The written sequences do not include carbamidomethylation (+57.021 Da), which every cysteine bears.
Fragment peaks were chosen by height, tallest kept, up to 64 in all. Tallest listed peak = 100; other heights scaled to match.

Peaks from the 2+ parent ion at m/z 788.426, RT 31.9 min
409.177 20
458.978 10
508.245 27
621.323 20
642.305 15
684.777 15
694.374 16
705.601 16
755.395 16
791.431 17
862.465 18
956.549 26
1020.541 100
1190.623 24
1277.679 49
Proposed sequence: AVQSGLGTAAVIVM(ox)DK - 99%
Chemical formula: C67H118N18O23S; Theoretical neutral mass: 1574.8338 Da; Protein's organism: Arabidopsis thaliana; Residues the ladder does not order: A1-Q3, G5-L6, G7-T8, A10-V11, M14-K16
Assigned peaks:
409.18,y3
508.25,y4
621.32,y5
694.37,y14-H2O++
791.43,y7
862.47,y8
1020.54,y10
1190.62,y12
1277.68,y13

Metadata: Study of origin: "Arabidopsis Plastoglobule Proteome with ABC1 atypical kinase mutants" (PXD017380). Material from Arabidopsis thaliana was analysed. Proteins were proteolysed with trypsin. The instrument was Q Exactive.